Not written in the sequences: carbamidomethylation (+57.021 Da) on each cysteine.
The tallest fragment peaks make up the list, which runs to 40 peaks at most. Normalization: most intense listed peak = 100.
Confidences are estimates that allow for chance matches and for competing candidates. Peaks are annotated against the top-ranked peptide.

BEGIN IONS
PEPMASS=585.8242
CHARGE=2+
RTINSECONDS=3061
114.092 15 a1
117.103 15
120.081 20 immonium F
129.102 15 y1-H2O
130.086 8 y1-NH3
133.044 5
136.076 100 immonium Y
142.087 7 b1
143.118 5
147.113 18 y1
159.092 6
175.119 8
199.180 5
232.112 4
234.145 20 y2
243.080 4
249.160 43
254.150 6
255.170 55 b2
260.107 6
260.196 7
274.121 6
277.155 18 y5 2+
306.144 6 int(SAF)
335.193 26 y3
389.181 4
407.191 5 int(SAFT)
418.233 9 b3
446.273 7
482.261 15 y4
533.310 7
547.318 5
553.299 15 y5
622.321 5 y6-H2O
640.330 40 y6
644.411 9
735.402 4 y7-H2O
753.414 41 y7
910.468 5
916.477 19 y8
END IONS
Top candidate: (ac)-VLYLSAFTSK
Match confidence: 99%
Monoisotopic mass: 1169.6332 Da | Mass error: +0.5 ppm | Share of listed intensity explained: 75% | Observed mass: 1169.634 Da

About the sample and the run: Sample: Homo sapiens. Experimental condition: run type: fraction series; material: post-mortem brain tissue; clinical group: dementia; fraction: ERLIC fraction 04. Cleaved with trypsin. The experiment used HCD for fragmentation.